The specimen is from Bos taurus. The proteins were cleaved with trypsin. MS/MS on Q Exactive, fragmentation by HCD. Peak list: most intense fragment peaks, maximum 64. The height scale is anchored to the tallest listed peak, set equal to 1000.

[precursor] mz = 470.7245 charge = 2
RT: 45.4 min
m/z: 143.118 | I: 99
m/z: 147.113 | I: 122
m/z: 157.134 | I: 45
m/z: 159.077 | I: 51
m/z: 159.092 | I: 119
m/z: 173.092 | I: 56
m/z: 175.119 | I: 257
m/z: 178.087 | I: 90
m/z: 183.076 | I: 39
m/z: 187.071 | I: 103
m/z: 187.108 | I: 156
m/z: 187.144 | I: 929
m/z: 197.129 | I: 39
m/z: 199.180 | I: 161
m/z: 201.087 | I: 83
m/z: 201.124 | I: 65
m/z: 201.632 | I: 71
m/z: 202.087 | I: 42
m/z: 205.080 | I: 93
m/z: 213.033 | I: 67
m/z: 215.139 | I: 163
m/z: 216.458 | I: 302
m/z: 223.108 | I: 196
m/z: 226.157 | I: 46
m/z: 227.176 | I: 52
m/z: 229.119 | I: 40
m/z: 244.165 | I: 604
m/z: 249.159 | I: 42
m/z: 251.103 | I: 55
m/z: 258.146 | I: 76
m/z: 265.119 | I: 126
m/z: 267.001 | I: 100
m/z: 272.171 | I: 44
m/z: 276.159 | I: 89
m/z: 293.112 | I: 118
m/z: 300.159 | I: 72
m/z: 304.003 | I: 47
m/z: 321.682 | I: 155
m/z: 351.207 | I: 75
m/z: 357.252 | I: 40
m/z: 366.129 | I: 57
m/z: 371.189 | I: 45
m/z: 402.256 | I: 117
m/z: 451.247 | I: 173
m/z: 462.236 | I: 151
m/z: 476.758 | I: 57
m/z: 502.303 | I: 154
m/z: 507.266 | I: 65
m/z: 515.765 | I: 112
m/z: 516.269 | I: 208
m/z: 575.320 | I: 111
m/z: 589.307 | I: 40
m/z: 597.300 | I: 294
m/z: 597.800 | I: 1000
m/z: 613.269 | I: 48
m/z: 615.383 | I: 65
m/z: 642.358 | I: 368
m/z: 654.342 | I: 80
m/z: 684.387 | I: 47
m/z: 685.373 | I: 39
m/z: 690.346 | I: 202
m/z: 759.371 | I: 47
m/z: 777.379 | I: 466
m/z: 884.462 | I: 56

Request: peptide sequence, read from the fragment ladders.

The neutral mass calculated from the precursor m/z 470.7245 and charge 2+ is 939.434 Da.

y ions in order from the C-terminus, measured from water plus a proton (19.018):
y1 147.113: +128.095 = K
y2 276.159: +129.046 = E
y3 462.236: +186.077 = W
y4 575.320: +113.084 = L/I
y5 690.346: +115.026 = D
y6 777.379: +87.033 = S
Subtracting the last y ion from MH+: 163.06 = Y

Take a proton (1.007) as the start and read the b series from the N-terminus:
b2 251.103: +250.096 = perhaps S + Y (order unknown)
b3 366.129: +115.026 = D

Peptide match YSDLWEK; calc. mass 939.434 Da. The mass differences alone cannot distinguish L from I.

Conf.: 0.99
Fragment annotation: 147.113 [y1] | 276.159 [y2] | 462.236 [y3] | 575.320 [y4] | 690.346 [y5] | 777.379 [y6] | 251.103 [b2] | 366.129 [b3] | 258.146 [y2-H2O] | 759.371 [y6-H2O] | 223.108 [a2] | 159.092 [W immonium]